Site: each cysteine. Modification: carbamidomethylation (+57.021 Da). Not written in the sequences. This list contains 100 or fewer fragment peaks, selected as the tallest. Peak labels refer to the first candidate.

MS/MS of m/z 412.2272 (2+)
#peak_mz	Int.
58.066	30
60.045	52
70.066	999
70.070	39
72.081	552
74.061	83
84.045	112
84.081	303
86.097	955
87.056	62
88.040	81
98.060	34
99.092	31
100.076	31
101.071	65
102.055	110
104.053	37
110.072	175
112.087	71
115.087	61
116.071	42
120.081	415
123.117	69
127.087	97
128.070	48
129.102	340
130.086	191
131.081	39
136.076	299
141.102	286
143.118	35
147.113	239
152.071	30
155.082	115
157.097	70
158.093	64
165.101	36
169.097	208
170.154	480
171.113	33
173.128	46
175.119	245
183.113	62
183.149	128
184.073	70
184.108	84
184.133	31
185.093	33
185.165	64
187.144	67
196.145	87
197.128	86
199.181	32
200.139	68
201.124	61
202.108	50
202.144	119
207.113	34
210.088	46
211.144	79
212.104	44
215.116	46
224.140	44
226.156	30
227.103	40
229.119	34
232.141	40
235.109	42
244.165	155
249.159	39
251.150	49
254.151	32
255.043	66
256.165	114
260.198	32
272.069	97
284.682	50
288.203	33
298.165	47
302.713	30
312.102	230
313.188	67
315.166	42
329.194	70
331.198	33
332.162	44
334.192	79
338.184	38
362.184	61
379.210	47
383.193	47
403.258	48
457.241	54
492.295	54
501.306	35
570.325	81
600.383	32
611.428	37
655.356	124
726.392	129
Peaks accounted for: 175.119 is y1 +R; 232.141 is y2 +G; 379.210 is y3 +F; 492.295 is y4 +I; 655.356 is y5 +Y; 726.392 is y6 +A; 169.097 is b2 +PA; 332.162 is b3 +Y; 158.093 is y1-NH3; 215.116 is y2-NH3; 362.184 is y3-NH3; 141.102 is a2; 70.066 is immonium P; 86.097 is immonium L/I; 112.087 is immonium R-NH3; 120.081 is immonium F; 136.076 is immonium Y
Matches:
* PAYIFGR (0.90)
Modifications: none
Bond coverage: 6 of 6
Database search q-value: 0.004
From protein: V-type proton ATPase 116 kDa subunit a 3 (vha-6, G5EGP4)
Taxon: Caenorhabditis elegans
Measured neutral mass: 822.440 Da
Order taken from the database: none

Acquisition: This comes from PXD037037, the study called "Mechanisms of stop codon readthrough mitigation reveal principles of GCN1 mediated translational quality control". Organisms in this study: Caenorhabditis elegans and Homo sapiens. The study examines how metazoan cells clear proteins made by stop codon readthrough into the 3′UTR, involving the BAG6 chaperone complex and the ribosome collision sensor GCN1. Proteomics covers affinity pull-downs (GFP-Trap interactome and mRNA pull-down of a YFP reporter) from C. elegans and samples from human HEK293 cells. The digestion used trypsin. Instrument: Q Exactive HF (fragmentation by HCD).